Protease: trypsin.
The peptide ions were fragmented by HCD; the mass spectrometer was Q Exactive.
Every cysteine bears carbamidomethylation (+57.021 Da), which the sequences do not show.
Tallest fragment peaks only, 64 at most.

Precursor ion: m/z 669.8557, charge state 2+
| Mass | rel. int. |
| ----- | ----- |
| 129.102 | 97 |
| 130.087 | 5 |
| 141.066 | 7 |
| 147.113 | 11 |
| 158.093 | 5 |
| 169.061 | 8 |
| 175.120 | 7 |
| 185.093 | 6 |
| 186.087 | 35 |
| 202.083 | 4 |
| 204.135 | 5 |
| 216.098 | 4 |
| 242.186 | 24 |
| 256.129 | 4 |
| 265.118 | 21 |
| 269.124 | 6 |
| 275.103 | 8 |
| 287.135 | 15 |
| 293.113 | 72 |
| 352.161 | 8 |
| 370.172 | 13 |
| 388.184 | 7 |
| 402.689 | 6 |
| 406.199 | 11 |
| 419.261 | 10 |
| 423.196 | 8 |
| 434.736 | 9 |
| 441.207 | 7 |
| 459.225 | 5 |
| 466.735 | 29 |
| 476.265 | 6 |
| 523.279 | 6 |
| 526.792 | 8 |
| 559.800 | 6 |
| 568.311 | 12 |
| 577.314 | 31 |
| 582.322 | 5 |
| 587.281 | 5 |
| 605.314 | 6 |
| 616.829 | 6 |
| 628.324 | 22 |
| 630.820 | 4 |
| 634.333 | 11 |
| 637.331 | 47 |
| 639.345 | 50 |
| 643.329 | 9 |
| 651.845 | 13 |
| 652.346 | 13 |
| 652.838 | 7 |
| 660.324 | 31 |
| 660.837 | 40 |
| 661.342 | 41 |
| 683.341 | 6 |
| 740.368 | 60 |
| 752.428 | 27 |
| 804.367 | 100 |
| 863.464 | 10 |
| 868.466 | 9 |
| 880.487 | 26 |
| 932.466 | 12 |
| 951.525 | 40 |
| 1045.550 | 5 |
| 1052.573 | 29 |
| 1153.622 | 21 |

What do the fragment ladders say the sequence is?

Since the precursor at m/z 669.8557 has charge 2+, its neutral mass is 1337.697 Da.

y ions, from the C-terminus, starting at water plus a proton (19.018):
y1 147.113: +128.095 = K
y(n) 419.261: +272.148 = a gap that this step does not resolve
y(n) 582.322: +163.061 = Y
y(n) 639.345: +57.023 = G
y(n) 752.428: +113.083 = L/I
y(n) 880.487: +128.059 = Q
y(n) 951.525: +71.038 = A
y(n) 1052.573: +101.048 = T
y(n) 1153.622: +101.049 = T
MH+ - last y ion: 185.08 = a gap that could be A + N, or G + Q

b ladder, read from the N-terminal end, beginning with a proton (1.007):
b2 186.087: +185.080 = a gap that could be A + N, or G + Q
b3 287.135: +101.048 = T
b4 388.184: +101.049 = T
b5 459.225: +71.041 = A
b6 587.281: +128.056 = Q

Partial sequence: (185.080 Da)TTAQLGY(272.148 Da)K. Mass does not tell L from I, so L stands for either.

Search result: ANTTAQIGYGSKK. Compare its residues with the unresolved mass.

185.080 Da is AN, whose residues add up to 185.080.
272.148 Da is GSK, whose residues add up to 272.148.
The whole peptide comes to 1337.694 Da, against 1337.697 measured.

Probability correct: 0.99
Ion assignments: 129.102 = y1-H2O, 639.345 = y6, 661.342 = precursor-NH3++, 951.525 = y9, 186.087 = b2, 577.314 = y11++, 1052.573 = y10, 752.428 = y7, 880.487 = y8, 1153.622 = y11, 287.135 = b3, 370.172 = b4-H2O, 568.311 = y11-H2O++, 147.113 = y1, 634.333 = y12++, 419.261 = y4, 863.464 = y8-NH3, 526.792 = y10++, 169.061 = b2-NH3, 441.207 = b5-H2O, 388.184 = b4, 269.124 = b3-H2O, 683.341 = b7-NH3, 476.265 = y9++, 130.087 = y1-NH3, 587.281 = b6, 158.093 = a2, 582.322 = y5, 459.225 = b5, 216.098 = internal NT
Probable co-eluting peptide: EYIKPAEQGM[Oxidation]R (2+), giving 175.120 = y1, 293.113 = b2, 406.199 = b3, 804.367 = y7, 932.466 = y8, 1045.550 = y9